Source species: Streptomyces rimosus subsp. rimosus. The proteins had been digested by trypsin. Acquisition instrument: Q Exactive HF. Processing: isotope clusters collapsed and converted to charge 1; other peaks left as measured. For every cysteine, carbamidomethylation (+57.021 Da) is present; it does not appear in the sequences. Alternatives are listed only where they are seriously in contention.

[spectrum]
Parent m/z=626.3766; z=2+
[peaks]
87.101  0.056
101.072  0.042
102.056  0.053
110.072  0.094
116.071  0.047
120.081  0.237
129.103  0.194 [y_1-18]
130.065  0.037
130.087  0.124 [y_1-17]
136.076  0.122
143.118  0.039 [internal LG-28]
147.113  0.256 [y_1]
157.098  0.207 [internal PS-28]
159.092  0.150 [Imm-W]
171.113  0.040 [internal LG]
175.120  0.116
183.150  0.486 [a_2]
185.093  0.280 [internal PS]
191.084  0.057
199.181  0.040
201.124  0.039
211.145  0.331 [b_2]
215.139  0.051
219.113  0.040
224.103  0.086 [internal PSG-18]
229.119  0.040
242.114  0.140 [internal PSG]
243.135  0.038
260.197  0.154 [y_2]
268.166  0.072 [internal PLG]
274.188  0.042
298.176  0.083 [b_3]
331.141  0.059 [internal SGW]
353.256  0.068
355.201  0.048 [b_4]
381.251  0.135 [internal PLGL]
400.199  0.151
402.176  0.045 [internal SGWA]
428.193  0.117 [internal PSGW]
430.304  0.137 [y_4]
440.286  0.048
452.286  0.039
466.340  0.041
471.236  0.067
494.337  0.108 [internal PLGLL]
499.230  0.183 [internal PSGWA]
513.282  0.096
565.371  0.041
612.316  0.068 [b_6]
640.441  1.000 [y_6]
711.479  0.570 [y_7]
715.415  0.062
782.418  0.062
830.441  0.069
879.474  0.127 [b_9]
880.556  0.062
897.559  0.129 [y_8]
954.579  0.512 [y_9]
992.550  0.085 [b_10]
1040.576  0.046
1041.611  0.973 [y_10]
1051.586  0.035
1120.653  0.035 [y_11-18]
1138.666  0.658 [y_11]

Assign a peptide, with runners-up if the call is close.
1. LPSGWAPLGLLK 99%

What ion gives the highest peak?
Ion y_6 is the peak at m/z 640.441: the last 6 residues (PLGLLK), charge 1+.

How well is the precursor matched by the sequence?
The calculated value is m/z 626.3766, and the resulting error is 0.0 ppm.

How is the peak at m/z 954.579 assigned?
The annotation at m/z 954.579 is y_9, which stands for the last 9 residues (GWAPLGLLK), charge 1+.

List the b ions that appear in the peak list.
b2, b3, b4, b6, b9 and b10.